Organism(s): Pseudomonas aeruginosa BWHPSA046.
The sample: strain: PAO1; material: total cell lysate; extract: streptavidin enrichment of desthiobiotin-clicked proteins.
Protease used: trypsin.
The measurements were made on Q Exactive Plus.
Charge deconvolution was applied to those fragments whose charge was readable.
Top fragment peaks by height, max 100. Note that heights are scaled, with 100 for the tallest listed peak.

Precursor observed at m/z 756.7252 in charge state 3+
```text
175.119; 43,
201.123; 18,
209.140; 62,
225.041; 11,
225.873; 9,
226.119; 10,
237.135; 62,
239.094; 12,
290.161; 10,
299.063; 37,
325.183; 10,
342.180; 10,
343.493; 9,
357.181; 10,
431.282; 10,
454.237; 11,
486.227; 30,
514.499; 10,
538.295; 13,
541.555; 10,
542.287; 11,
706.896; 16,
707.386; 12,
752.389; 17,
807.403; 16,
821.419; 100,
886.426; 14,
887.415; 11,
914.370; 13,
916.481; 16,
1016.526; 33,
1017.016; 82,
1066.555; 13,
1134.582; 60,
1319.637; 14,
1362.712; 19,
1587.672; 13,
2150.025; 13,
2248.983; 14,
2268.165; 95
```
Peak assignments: 175.12 is y1; 209.14 is a2; 237.14 is b2; 290.16 is b3-H2O; 538.30 is y4; 807.40 is b8; 821.42 is y7; 916.48 is y18^2+; 1016.53 is y20^2+; 1134.58 is b11; 1362.71 is y13; 2268.17 is parent
Putative IDs:
  HVAEADIAVDLGGAKPADSYLR (high)
Modifications: none | Chemical formula: C99H158N28O33 | Precursor mass error: -0.4 ppm | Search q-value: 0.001